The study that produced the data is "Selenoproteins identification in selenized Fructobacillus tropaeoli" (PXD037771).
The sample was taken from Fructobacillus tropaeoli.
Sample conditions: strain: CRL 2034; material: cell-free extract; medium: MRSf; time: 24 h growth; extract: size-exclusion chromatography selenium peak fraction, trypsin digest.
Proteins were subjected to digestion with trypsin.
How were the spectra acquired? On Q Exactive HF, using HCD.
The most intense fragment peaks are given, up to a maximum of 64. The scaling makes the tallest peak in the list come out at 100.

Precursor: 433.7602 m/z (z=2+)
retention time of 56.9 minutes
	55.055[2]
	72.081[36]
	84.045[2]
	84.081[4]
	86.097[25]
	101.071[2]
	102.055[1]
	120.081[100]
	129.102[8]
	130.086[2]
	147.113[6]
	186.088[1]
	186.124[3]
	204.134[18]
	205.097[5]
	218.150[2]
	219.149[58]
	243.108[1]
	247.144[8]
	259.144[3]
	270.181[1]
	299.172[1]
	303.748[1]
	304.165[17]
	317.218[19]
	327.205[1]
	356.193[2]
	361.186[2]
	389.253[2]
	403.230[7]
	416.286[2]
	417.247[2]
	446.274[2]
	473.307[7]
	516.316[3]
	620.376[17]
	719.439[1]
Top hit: FVFGVLGK
Match confidence: high, 99%
Other candidates: none in contention
PTMs: none | Formula: C44H67N9O9 | Calculated mass: 865.5062 Da | Precursor error: -0.4 ppm | Explained intensity: 91% | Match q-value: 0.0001 | Measured neutral mass: 865.506 Da | Residues whose order the peaks leave open: none
Explained peaks:
	55.055[2] ?
	72.081[36] immonium V
	84.045[2] ?
	84.081[4] immonium K-NH3
	86.097[25] immonium L/I
	101.071[2] ?
	102.055[1] ?
	120.081[100] immonium F
	129.102[8] y_1-H2O
	130.086[2] y_1-NH3
	147.113[6] y_1
	186.088[1] ?
	186.124[3] y_2-H2O
	204.134[18] y_2
	205.097[5] int FG
	218.150[2] ?
	219.149[58] a_2
	243.108[1] ?
	247.144[8] b_2
	259.144[3] ?
	270.181[1] int GVL
	299.172[1] ?
	303.748[1] ?
	304.165[17] int VFG
	317.218[19] y_3
	327.205[1] int GVLG
	356.193[2] ?
	361.186[2] ?
	389.253[2] ?
	403.230[7] ?
	416.286[2] y_4
	417.247[2] int FGVL
	446.274[2] ?
	473.307[7] y_5
	516.316[3] ?
	620.376[17] y_6
	719.439[1] y_7